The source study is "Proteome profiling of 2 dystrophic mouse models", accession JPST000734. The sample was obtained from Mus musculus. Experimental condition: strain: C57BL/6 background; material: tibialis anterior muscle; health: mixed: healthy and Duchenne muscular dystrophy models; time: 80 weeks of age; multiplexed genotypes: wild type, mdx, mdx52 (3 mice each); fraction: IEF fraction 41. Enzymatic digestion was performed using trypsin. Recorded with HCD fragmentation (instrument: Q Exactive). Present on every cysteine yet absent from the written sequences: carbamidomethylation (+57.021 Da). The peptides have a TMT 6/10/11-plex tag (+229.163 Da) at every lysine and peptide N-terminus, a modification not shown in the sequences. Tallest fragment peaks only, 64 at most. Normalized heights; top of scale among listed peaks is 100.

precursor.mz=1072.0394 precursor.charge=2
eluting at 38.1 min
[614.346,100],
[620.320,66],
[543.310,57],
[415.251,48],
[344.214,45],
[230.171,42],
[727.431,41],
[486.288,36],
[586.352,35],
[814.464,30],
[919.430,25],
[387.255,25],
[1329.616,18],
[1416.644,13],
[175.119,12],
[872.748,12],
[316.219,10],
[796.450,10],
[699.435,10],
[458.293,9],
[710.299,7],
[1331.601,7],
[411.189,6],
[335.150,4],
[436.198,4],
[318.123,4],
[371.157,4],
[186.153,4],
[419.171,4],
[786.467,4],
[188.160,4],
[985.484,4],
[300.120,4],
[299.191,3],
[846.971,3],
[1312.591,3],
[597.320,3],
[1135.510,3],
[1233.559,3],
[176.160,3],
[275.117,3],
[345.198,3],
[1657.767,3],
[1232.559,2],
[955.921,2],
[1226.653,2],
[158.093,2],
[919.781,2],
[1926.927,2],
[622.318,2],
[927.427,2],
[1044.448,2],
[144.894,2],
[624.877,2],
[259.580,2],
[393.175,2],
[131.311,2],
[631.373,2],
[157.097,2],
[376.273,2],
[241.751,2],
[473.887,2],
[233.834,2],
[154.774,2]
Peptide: NAAGAISPPSEPSDAITCR - high, 99%
Modifications: only the fixed ones; Formula: C86[13C]4H148N25[15N]O32S; Share of listed intensity explained: 88%; Backbone bonds with an ion: 14 of 18; Species: Mus musculus; Order taken from the database: S10-E11, P12-D14, A15-I16
Peak labels: 158.093 = y1-NH3, 175.119 = y1, 230.171 = tag ion, 300.120 = internal-PSD, 316.219 = a1, 318.123 = y2-NH3, 335.150 = y2, 344.214 = b1, 371.157 = internal-PSDA, 387.255 = a2, 411.189 = internal-PPSE, 415.251 = b2, 419.171 = y3-NH3, 436.198 = y3, 458.293 = a3, 486.288 = b3, 543.310 = b4, 586.352 = a5, 597.320 = b5-NH3, 614.346 = b5, 620.320 = y5, 699.435 = a6, 727.431 = b6, 786.467 = a7, 796.450 = b7-H2O, 814.464 = b7, 919.430 = y8, 1135.510 = y10, 1232.559 = y11, 1233.559 = y11 13C, 1312.591 = y12-NH3, 1329.616 = y12, 1416.644 = y13